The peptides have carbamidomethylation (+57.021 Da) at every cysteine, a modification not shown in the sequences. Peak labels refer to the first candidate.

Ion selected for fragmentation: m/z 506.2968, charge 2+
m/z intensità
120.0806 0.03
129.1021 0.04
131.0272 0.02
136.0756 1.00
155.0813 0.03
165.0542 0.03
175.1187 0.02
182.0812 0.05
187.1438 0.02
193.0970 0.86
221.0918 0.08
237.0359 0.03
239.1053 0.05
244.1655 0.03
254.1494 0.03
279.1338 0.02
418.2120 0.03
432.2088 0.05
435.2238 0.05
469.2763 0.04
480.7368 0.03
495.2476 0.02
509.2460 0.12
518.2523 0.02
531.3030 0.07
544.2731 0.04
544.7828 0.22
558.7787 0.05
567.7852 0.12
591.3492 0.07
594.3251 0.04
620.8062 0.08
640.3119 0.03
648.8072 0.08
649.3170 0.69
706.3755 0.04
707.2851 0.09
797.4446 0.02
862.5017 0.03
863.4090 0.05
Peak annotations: 244.1655 -> y2 +PK; 469.2763 -> y5 +PGA; 797.4446 -> y8 +SIQ; 129.1021 -> y1-H2O; 187.1438 -> a2
Shortlist:
* ITSIQPGAPK - very weak, 35%
* something else - moderate, 65%
Neutral mass: 1010.579 Da

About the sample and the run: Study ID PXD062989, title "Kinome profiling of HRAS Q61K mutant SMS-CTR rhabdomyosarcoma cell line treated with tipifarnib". Source organism: Homo sapiens. Digestion protease: trypsin. Peptides were fragmented with HCD and the spectra were recorded on Q Exactive HF.